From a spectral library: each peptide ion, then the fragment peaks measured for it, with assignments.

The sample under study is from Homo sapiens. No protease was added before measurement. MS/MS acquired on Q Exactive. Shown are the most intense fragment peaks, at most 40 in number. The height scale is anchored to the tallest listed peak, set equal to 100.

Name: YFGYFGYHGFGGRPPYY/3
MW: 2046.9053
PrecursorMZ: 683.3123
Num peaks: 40
183.150 12
193.098 8
195.089 6 int(HG)
211.145 6
226.120 10
235.109 5
263.104 5
283.146 49 a2
311.141 11 b2
357.251 11
359.030 8
368.162 12 b3
425.183 5 int(GYFG)
458.299 5
475.244 8
539.253 26 y4
615.292 10
623.309 8
697.312 7
725.303 7
730.317 7
809.399 26 y7
842.439 5
940.445 7
956.467 26 y8
1013.489 100 y9
1150.550 71 y10
1167.569 6
1313.619 7 y11
1370.632 25 y12
1436.654 6
1517.713 18 y13
1533.712 29
1649.764 6
1664.869 8
1729.836 7
1738.766 12
1746.809 6
1747.846 9
1884.860 6 y16
Confidence: 0.99